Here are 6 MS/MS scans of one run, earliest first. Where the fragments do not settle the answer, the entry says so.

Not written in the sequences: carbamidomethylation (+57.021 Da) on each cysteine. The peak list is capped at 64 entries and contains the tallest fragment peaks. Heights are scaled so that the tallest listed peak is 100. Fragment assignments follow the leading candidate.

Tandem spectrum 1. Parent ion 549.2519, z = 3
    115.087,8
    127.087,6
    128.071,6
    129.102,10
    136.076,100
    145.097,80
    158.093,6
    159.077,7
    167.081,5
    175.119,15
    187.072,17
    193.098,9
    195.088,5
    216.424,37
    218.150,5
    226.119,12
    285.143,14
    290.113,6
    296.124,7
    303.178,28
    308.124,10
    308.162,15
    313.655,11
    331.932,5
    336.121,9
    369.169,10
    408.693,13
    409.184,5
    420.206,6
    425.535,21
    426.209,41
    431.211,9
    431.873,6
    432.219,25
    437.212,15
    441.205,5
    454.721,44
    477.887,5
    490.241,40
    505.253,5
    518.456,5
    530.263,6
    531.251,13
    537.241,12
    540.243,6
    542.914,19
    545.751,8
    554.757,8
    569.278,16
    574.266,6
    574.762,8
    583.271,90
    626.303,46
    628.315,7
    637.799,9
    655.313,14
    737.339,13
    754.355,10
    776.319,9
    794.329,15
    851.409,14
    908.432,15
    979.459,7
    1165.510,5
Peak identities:
m/z 136.076: imm(Y)
m/z 626.303: y6
m/z 426.209: y9 2+
m/z 569.278: y5
m/z 175.119: y1
m/z 851.409: y9
m/z 285.143: y5 2+
m/z 737.339: y8-NH3
m/z 226.119: int(PAG)
m/z 313.655: y6 2+
m/z 369.169: y8-NH3 2+
m/z 754.355: y8
m/z 290.113: b3
m/z 158.093: y1-NH3
Peptide: MASGDAVYPAGGEGAHR
ID confidence: likely, 75%

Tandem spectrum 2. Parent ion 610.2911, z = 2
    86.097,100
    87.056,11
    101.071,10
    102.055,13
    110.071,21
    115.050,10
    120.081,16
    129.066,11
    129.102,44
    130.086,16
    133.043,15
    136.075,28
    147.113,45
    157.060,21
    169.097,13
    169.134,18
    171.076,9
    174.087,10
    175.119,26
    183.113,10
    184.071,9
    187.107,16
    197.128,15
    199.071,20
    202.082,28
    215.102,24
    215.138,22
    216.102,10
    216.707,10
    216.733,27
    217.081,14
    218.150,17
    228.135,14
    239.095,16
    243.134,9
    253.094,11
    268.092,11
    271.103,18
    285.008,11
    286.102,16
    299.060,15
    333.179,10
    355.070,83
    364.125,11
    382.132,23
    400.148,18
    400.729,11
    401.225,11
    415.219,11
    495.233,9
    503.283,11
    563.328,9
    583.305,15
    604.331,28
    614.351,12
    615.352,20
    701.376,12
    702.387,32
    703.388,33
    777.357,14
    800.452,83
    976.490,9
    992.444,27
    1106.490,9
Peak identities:
m/z 86.097: imm(L/I)
m/z 992.444: y8
m/z 175.119: y1
m/z 228.135: b2
m/z 777.357: y6
m/z 102.055: imm(E)
m/z 87.056: imm(N)
m/z 101.071: imm(Q)
m/z 1106.490: y9
Peptide: INSQNEDMLR
ID confidence: toss-up, 60%

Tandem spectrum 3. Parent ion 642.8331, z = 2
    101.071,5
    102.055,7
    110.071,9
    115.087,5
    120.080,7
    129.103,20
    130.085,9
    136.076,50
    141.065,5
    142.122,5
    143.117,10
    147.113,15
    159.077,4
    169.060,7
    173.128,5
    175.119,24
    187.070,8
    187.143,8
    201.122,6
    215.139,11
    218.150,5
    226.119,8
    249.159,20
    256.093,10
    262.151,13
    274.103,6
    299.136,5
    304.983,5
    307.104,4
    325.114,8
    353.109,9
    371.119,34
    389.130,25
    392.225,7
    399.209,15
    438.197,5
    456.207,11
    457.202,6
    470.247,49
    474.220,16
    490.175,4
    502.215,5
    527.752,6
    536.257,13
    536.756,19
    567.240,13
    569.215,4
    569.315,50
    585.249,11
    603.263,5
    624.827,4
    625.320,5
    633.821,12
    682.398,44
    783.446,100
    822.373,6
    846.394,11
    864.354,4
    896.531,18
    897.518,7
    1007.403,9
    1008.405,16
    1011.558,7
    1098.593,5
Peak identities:
m/z 682.398: y5
m/z 175.119: y1
m/z 474.220: b5
m/z 633.821: parent-H2O 2+
m/z 585.249: b6-H2O
m/z 456.207: b5-H2O
m/z 256.093: b3-H2O
m/z 110.071: imm(H)
m/z 102.055: imm(E)
m/z 1011.558: y8
m/z 274.103: b3
m/z 603.263: b6
m/z 141.065: b2-H2O
m/z 159.077: b2
Peptide: TGDLSEEHIKR
ID confidence: toss-up, 45%

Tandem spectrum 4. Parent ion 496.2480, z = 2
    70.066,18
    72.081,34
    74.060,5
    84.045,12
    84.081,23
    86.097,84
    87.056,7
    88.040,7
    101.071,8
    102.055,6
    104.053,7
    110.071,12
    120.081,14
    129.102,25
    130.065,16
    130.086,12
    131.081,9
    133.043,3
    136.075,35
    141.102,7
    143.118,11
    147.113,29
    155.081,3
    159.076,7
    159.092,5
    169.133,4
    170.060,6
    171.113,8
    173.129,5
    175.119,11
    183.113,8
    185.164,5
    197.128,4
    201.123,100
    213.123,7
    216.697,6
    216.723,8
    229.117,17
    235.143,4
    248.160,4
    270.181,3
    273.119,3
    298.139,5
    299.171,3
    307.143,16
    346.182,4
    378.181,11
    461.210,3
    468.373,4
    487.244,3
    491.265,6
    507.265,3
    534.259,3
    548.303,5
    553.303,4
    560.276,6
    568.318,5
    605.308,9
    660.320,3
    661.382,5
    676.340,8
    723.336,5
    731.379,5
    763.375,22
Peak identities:
m/z 201.123: a2
m/z 86.097: imm(L/I)
m/z 147.113: y1
m/z 129.102: y1-H2O
m/z 84.081: imm(K-NH3)
m/z 763.375: y7
m/z 229.117: b2
m/z 307.143: y2
m/z 130.086: y1-NH3
m/z 378.181: y3
m/z 131.081: int(SA-CO)
m/z 605.308: y5
m/z 676.340: y6
m/z 87.056: imm(N)
m/z 88.040: a1
m/z 159.076: int(SA)
m/z 491.265: y4
m/z 298.139: b3-H2O
m/z 273.119: int(SAN)
m/z 487.244: parent-H2O 2+
m/z 299.171: int(ANL)
m/z 133.043: imm(C(cam))
Peptide: DLSANLACK
ID confidence: near certain, 99%

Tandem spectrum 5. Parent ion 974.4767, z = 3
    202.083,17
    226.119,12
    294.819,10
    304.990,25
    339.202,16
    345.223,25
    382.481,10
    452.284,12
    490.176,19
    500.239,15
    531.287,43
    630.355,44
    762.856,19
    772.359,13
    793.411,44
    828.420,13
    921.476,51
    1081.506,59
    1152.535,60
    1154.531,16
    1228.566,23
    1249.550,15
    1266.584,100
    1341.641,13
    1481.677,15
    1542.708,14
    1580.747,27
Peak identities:
m/z 1266.584: y11
m/z 1152.535: y10
m/z 1081.506: y9
m/z 921.476: y8
m/z 793.411: y7
m/z 630.355: y6
m/z 531.287: y5
m/z 1580.747: y14
m/z 345.223: y3
m/z 1228.566: b12
m/z 490.176: b5
m/z 762.856: b15-H2O 2+
m/z 202.083: int(SN)
m/z 339.202: int(PQL)
m/z 1249.550: y11-NH3
m/z 828.420: b16 2+
m/z 452.284: int(PQLI)
m/z 226.119: int(PQ)
Peptide: DGTDTSQGKPQLISNINACQYVADAVR
ID confidence: very likely, 90%

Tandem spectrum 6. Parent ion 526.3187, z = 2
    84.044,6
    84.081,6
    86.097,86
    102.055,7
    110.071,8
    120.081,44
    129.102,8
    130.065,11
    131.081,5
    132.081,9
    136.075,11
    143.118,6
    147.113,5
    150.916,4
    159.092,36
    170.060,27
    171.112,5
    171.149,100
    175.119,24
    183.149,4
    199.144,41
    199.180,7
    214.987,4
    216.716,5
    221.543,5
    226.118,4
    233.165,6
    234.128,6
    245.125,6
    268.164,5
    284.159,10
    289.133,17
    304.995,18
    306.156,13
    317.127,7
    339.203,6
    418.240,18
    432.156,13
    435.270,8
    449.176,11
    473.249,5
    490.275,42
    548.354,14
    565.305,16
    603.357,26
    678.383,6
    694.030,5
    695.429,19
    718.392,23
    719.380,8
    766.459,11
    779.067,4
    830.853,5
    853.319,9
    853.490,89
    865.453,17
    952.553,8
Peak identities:
m/z 171.149: a2
m/z 853.490: y7
m/z 86.097: imm(L/I)
m/z 120.081: imm(F)
m/z 199.144: b2
m/z 175.119: y1
m/z 695.429: y5
m/z 418.240: y3-NH3
m/z 548.354: y4
m/z 766.459: y6
m/z 435.270: y3
m/z 952.553: y8
m/z 339.203: b4-H2O
m/z 268.164: b3-H2O
Peptide: VVSAFLFLR
ID confidence: near certain, 99%

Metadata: The protease here was trypsin. Setup: Q Exactive HF-X, HCD.